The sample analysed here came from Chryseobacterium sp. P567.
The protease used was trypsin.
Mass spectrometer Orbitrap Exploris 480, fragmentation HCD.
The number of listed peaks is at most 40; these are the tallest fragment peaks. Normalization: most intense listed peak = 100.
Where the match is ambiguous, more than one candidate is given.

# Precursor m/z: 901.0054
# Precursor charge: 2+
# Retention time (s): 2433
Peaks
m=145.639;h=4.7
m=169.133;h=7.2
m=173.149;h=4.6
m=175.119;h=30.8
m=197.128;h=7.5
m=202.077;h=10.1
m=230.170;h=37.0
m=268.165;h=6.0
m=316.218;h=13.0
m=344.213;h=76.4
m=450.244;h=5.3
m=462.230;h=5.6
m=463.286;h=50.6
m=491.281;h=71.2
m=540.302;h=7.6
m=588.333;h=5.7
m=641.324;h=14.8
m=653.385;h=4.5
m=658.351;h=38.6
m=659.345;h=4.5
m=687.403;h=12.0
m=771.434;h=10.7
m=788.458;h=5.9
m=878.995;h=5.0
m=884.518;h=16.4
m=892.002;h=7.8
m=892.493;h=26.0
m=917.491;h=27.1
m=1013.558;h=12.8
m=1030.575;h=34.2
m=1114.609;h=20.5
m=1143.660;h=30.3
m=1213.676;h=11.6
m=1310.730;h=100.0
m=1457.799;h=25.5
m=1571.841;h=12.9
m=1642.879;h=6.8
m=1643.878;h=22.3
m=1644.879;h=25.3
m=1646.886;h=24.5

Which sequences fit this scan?
1) [+229.1629]-NFPVTELIPVASER | almost certain, 99%

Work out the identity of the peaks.
- 1310.730: y12
- 344.213: b1
- 491.281: b2
- 463.286: a2
- 658.351: y6
- 230.170: whole tag
- 1030.575: b7
- 175.119: y1
- 1143.660: b8
- 917.491: b6
- 892.493: precursor-NH3++
- 1457.799: y13
- 1114.609: y10
- 884.518: y8
- 641.324: y6-NH3
- 316.218: a1
- 1013.558: y9
- 687.403: b4
- 1213.676: y11
- 771.434: y7
- 892.002: precursor-H2O++
- 540.302: PVTEL internal
- 197.128: PV internal
- 169.133: PV-CO internal
- 268.165: PVA internal
- 588.333: b3
- 462.230: y4
- 653.385: PVTELI internal

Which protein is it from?
Aspartate-semialdehyde dehydrogenase (asd, A0AAD0YXN7, Chryseobacterium indologenes), residues 24 to 37.

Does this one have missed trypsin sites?
No.

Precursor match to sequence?
Against the calculated m/z of 901.0065, the error is -1.2 ppm.

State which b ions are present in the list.
b1, b2, b3, b4, b6, b7 and b8.